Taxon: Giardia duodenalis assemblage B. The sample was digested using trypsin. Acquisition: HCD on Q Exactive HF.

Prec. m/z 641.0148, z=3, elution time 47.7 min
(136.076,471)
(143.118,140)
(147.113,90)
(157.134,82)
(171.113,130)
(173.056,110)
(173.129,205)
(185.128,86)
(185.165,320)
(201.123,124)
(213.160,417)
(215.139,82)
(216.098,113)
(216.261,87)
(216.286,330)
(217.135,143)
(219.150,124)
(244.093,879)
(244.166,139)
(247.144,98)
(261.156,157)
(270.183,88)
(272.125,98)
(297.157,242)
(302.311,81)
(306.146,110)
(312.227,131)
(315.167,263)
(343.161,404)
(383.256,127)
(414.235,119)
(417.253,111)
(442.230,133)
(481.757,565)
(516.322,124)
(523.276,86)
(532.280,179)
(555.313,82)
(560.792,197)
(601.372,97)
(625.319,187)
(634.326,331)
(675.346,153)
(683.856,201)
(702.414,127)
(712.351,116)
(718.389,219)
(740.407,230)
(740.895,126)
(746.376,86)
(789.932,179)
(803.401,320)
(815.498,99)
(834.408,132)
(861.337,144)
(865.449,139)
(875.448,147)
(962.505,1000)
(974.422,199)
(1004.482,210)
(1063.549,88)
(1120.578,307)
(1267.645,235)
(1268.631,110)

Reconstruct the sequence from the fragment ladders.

The precursor sits at m/z 641.0148 with charge 3+, so the neutral mass is 1920.023 Da.

y series from the C-terminal end, starting value H2O + H+ (19.018):
y1 147.113: +128.095 = K
y3 417.253: +270.140 = possibly N + R
y4 516.322: +99.069 = V
y6 718.389: +202.067 = possibly A + M, or D + S
y7 865.449: +147.060 = F
y8 962.505: +97.056 = P
y9 1063.549: +101.044 = T
y10 1120.578: +57.029 = G
y11 1267.645: +147.067 = F
Difference between MH+ and the last y ion: 653.38 = a gap that this step does not resolve

Stepping through the b ions from the N-terminus, beginning from a proton (1.007):
b2 173.056: +172.049 = possibly D + G
b3 244.093: +71.037 = A
b4 343.161: +99.068 = V
b5 442.230: +99.069 = V
b6 555.313: +113.083 = L/I

Between the cleavages of b 555.313 and y 1267.645, by the precursor mass: 99.08 = V

That gives <gap 172.049>AVVLVFGTPF<gap 202.067>V<gap 270.140>K; these steps do not settle the rest. L stands for leucine or isoleucine, which have the same mass.

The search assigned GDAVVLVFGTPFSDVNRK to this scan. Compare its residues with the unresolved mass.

The gap of 172.049 is GD, calculated 172.048.
The gap of 202.067 is SD, calculated 202.059.
The gap of 270.140 is NR, calculated 270.144.
Calculated mass 1920.011 Da; observed 1920.023 Da.

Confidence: fairly high
Matched peaks: [(962.505, "y8+"), (244.093, "b3+"), (481.757, "y8++"), (213.160, "int. VL"), (343.161, "b4+"), (634.326, "y11++"), (185.165, "int. VL-CO"), (1120.578, "y10+"), (315.167, "a4+"), (1267.645, "y11+"), (740.407, "y13++"), (718.389, "y6+"), (683.856, "y12++"), (560.792, "y10++"), (625.319, "y11-H2O++"), (532.280, "y9++"), (789.932, "y14++"), (675.346, "y12-NH3++"), (143.118, "int. AV-CO"), (865.449, "y7+"), (442.230, "b5+"), (312.227, "int. VVL"), (171.113, "int. AV"), (219.150, "int. VF-CO"), (516.322, "y4+"), (414.235, "a5+"), (216.098, "a3+"), (417.253, "y3+"), (173.056, "b2+"), (306.146, "int. FGT"), (247.144, "int. VF"), (147.113, "y1+"), (270.183, "int. AVV"), (1063.549, "y9+"), (523.276, "y9-H2O++"), (555.313, "b6+")]